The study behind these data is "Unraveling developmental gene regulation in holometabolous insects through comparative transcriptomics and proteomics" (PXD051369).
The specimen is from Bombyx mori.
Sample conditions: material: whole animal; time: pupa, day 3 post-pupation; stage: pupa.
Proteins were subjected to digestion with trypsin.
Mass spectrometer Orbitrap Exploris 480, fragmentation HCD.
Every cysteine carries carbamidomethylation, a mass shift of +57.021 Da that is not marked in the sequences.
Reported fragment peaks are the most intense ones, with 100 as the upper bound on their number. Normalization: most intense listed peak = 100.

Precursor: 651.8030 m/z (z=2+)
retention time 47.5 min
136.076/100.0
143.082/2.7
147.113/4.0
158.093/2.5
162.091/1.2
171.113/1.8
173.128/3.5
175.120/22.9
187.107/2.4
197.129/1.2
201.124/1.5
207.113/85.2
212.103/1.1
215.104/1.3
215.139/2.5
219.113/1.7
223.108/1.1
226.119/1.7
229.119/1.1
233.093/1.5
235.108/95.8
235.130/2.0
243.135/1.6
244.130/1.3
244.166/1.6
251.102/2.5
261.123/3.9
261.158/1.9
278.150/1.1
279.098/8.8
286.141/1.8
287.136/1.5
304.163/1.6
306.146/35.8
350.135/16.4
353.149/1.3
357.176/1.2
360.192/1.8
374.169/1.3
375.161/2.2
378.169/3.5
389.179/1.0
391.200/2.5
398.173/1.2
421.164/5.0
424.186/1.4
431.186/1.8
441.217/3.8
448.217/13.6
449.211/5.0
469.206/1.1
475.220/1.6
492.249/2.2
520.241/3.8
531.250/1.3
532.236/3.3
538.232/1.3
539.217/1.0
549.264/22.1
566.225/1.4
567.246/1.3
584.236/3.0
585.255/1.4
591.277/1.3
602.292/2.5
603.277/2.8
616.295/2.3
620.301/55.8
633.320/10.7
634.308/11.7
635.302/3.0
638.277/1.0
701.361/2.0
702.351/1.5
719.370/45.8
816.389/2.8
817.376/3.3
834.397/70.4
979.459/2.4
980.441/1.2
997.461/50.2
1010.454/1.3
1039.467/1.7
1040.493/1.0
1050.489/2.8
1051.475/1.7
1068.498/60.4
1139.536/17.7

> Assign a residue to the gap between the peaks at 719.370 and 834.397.
Taking the difference yields 115.027, in agreement with aspartate (D), residue mass 115.027.

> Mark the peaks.
| m/z | ion |
|---|---|
| 175.120 | y1 +R |
| 304.163 | y2 +E |
| 448.217 | y4 +GS |
| 549.264 | y5 +T |
| 620.301 | y6 +A |
| 719.370 | y7 +V |
| 360.192 | y7 2+ |
| 834.397 | y8 +D |
| 997.461 | y9 +Y |
| 1068.498 | y10 +A |
| 1139.536 | y11 +A |
| 235.108 | b2 +YA |
| 306.146 | b3 +A |
| 469.206 | b4 +Y |
| 584.236 | b5 +D |
| 158.093 | y1-NH3 |
| 287.136 | y2-NH3 |
| 374.169 | y3-NH3 |
| 431.186 | y4-NH3 |
| 531.250 | y5-H2O |
| 532.236 | y5-NH3 |
| 602.292 | y6-H2O |
| 603.277 | y6-NH3 |
| 701.361 | y7-H2O |
| 816.389 | y8-H2O |
| 817.376 | y8-NH3 |
| 979.459 | y9-H2O |
| 980.441 | y9-NH3 |
| 1050.489 | y10-H2O |
| 1051.475 | y10-NH3 |
| 566.225 | b5-H2O |
| 207.113 | a2 |
| 278.150 | a3 |
| 441.217 | a4 |
| 143.082 | int AA |
| 171.113 | int VA |
| 187.107 | int DV-CO |
| 215.104 | int DV |
| 251.102 | int YD-CO |
| 279.098 | int YD |
| 286.141 | int DVA |
| 350.135 | int AYD |
| 378.169 | int YDV |
| 136.076 | imm(Y) |

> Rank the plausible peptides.
YAAYDVATGSER [high, 99%]

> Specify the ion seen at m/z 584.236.
The ion observed at m/z 584.236 is b5. It represents the first 5 residues (YAAYD), charge 1+.

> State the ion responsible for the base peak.
m/z 136.076 = imm(Y); the immonium ion of tyrosine.

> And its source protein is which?
Venom dipeptidyl peptidase 4 (A0A8R2M0T7), residues 195 to 206 (shared; other genes: 1).